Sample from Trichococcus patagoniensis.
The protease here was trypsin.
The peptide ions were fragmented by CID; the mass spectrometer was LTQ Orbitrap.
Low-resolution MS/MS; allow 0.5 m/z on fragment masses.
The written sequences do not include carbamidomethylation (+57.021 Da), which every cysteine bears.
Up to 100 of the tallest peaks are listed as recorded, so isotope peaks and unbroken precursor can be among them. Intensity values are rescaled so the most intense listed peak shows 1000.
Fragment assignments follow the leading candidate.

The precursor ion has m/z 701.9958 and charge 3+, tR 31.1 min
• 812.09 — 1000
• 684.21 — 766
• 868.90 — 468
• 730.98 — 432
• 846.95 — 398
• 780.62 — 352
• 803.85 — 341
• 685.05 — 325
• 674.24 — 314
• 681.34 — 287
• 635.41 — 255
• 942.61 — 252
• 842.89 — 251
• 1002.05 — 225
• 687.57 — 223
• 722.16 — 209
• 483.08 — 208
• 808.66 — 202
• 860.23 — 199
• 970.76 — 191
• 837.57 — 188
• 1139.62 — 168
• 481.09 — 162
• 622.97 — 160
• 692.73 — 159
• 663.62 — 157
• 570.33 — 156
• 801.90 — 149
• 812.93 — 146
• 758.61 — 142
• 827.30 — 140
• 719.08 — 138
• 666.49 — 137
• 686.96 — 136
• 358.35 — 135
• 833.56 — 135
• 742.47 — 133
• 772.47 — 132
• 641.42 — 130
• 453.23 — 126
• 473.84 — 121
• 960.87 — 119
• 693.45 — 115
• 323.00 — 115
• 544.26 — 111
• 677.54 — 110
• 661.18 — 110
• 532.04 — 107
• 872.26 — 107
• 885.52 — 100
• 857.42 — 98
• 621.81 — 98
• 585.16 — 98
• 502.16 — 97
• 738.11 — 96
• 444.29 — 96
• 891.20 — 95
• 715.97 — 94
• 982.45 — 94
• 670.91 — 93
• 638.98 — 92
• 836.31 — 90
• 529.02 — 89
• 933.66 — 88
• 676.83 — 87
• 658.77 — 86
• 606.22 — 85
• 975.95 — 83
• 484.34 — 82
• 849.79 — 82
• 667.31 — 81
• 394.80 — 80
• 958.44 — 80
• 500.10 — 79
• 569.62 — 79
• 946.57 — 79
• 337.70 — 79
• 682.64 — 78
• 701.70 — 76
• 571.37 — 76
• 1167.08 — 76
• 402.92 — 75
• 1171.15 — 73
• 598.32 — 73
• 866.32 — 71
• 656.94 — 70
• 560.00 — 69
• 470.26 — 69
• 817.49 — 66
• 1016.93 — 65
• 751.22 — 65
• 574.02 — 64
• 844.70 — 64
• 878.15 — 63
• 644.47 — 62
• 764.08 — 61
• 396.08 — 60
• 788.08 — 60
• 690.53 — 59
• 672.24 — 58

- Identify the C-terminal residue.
  Arginine (R).

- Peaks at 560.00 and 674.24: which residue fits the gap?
  The gap equals 114.24 and corresponds to asparagine (N), which has a residue mass of 114.04.

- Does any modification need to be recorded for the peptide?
  No.

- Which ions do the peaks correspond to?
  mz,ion
812.09,y14^2
868.90,y15^2
730.98,y13^2
674.24,y6
681.34,y12^2
942.61,y16^2
860.23,y8
970.76,y17^2
481.09,b4
715.97,b12^2
337.70,y6^2
560.00,y5

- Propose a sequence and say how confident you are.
  YGFIYVDRDDEGNGTLNR (high, 99%)

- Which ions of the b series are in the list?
  b4 and b12.

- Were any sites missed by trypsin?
  The missed-cleavage count is 1, with no cut after R8.

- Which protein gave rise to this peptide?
  6-phospho-beta-glucosidase (C8U37_11414, A0A2T5IHK6), residues 437 to 454.

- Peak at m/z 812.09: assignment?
  The peak at m/z 812.09 comes from y14^2, that is, the last 14 residues (YVDRDDEGNGTLNR), charge 2+.